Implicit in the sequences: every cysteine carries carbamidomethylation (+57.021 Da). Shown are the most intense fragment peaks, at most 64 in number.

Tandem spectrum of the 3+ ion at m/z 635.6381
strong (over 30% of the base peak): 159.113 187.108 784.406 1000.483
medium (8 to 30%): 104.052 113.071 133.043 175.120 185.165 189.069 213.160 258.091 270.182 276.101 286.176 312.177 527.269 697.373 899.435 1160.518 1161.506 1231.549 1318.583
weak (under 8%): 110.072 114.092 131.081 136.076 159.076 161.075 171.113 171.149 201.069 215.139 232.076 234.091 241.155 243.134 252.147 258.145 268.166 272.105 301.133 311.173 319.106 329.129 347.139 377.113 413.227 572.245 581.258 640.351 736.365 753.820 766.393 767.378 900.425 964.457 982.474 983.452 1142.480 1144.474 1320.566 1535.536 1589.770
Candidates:
* SVVLGMSACTDSGINTHR, 0.99
Calculated monoisotopic mass: 1903.8880 Da | Precursor error: +2.3 ppm | Protein match: Uridine phosphorylase (deoD, S6A9A9) | Position in protein: 102-119 | Observed mass: 1903.892 Da | Order taken from the database: S1-V2, G5-M6
Peak labels: [(159.113, "a2"), (187.108, "b2"), (784.406, "y7"), (1000.483, "y9"), (1318.583, "y12"), (286.176, "b3"), (1160.518, "y10"), (899.435, "y8"), (175.120, "y1"), (185.165, "internal-VL-CO"), (527.269, "y4"), (697.373, "y6"), (104.052, "immonium M"), (258.091, "internal-GMS-H2O"), (133.043, "immonium C(cam)"), (1231.549, "y11"), (312.177, "y2"), (270.182, "internal-VLG"), (213.160, "internal-VL"), (189.069, "internal-GM"), (276.101, "internal-GMS"), (413.227, "y3"), (161.075, "internal-GM-CO"), (110.072, "immonium H"), (900.425, "y17-H2O^2+"), (131.081, "internal-SA-CO"), (159.076, "internal-SA"), (377.113, "internal-CTD"), (753.820, "y14^2+"), (319.106, "internal-SAC"), (232.076, "internal-AC"), (171.113, "internal-LG"), (983.452, "y9-NH3"), (982.474, "y9-H2O"), (766.393, "y7-H2O"), (640.351, "y5"), (767.378, "y7-NH3"), (347.139, "internal-GMSA"), (572.245, "y10-NH3^2+"), (268.166, "b3-H2O"), (258.145, "internal-SGI")]

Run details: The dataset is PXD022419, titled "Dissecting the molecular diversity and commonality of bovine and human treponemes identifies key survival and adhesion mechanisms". Experimental condition: organism: Treponema pedis; material: cell pellet. Proteins were proteolysed with trypsin. Note that the instrument was Q Exactive.